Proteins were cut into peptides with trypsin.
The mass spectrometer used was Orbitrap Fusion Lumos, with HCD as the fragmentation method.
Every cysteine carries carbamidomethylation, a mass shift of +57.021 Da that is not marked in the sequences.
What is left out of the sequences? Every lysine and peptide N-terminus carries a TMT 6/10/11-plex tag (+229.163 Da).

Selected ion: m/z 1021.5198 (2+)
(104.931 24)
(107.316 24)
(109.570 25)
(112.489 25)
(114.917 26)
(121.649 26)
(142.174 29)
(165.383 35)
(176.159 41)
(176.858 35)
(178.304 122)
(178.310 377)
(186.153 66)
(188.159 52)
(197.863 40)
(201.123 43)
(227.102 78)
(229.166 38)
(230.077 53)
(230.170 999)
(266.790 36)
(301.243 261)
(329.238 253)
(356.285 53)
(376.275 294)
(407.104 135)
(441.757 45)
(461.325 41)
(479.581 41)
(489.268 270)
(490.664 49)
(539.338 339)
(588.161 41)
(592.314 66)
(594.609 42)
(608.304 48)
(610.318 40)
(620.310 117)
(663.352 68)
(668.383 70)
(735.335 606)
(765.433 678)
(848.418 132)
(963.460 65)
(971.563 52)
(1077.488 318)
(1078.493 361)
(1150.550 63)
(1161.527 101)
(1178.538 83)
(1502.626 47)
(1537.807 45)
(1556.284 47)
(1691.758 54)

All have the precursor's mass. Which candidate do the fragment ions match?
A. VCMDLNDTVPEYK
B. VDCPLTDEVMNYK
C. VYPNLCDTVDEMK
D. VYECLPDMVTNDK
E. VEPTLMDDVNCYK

(A)
The matched b and y ions number 11 for A, 3 for B, 2 for C, 2 for D and 3 for E.

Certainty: 99%
Peak identities: int. TV = 201.123, int. PE = 227.102, int. ND = 230.077, tag ion = 230.170, a1 = 301.243, b1 = 329.238, y1 = 376.275, int. CMD = 407.104, b2 = 489.268, y2 = 539.338, a3 = 592.314, b3 = 620.310, y3 = 668.383, b4 = 735.335, y4 = 765.433, b5 = 848.418, b7 = 1077.488, b7 isotope = 1078.493, b8 = 1178.538